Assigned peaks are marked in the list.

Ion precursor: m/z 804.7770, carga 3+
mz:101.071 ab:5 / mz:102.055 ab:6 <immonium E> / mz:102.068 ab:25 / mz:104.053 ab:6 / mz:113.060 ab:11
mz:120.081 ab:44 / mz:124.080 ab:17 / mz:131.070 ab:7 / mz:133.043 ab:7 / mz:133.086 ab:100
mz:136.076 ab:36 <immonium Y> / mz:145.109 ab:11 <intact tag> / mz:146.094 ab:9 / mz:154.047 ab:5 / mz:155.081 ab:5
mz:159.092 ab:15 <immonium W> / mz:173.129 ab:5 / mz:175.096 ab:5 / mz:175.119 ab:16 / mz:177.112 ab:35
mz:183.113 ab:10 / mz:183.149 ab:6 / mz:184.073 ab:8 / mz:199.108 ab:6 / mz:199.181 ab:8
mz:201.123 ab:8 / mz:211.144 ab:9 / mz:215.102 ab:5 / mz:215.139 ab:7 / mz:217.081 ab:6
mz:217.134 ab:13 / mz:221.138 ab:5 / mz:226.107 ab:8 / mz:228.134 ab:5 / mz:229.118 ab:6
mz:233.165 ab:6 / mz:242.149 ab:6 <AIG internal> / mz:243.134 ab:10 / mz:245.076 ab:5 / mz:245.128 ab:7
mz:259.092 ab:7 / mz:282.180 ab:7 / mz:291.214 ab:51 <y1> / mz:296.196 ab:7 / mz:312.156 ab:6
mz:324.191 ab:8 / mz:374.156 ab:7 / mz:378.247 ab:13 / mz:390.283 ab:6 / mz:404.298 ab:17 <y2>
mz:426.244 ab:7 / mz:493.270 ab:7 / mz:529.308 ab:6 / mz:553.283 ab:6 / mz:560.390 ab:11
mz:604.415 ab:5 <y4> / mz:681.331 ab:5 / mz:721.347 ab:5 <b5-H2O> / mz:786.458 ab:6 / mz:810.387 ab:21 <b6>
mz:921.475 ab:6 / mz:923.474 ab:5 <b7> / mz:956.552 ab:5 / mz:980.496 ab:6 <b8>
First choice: [+144.1021]-GYTSWAIGLSVTDIAESILK[+144.1021]
Estimated probability: 90%
Mods: an iTRAQ 4-plex tag on the N-terminus and an iTRAQ 4-plex tag on K20
Elemental formula: C105[13C]6H178N24[15N]2O33
Monoisotopic mass: 2411.3192 Da
Precursor mass error: -4.1 ppm
Intensity explained: 25%
Cleavages seen: 6 of 19
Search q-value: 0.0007
Organism: Mus musculus
Order taken from the database: G1-A6, L9-E16, S17-I18

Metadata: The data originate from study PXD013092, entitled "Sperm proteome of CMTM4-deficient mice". Source organism: Mus musculus. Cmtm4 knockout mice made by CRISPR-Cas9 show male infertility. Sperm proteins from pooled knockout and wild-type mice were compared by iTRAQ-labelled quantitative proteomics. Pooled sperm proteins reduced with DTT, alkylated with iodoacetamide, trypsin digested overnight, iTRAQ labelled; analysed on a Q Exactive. The sample: material: sperm; itraq mix: Cmtm4 knockout and wild type. The digesting enzyme was trypsin. The instrument used was Q Exactive.